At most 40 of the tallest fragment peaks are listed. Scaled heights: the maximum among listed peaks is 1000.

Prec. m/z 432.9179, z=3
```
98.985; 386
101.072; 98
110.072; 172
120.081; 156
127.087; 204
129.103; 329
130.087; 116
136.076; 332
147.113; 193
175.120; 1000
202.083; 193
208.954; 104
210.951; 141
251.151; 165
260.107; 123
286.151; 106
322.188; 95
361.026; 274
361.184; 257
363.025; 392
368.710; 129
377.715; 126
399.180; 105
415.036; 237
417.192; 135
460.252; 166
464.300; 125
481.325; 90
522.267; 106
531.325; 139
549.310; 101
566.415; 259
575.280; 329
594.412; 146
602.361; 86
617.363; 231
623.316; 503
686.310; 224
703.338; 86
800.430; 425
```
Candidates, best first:
  KRPVLQDVADR (prob. 0.99)
Precursor error: +0.7 ppm; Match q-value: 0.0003; Order not fixed by the main ion series: K1-V4, A9-D10
Interpreted peaks:
imm. Q: 101.072
y1: 175.120
y3: 361.184
y4: 460.252
b4-NH3: 464.300
b4: 481.325
a5: 566.415
y5: 575.280
b5: 594.412
y6-NH3: 686.310
y6: 703.338

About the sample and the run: Origin (species): Enterobacter cloacae. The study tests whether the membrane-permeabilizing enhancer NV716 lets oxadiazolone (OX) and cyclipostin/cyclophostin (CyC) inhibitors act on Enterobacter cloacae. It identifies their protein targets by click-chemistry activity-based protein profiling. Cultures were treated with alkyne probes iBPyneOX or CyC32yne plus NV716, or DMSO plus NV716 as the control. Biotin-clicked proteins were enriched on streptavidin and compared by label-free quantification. Experimental condition: strain: ATCC 23355; material: cell lysate; extract: streptavidin enrichment of click-labelled proteins. Digestion of the proteins employed trypsin. The mass spectrometer was Q Exactive Plus. Fragments with a clear isotope pattern were recalculated as singly charged ions.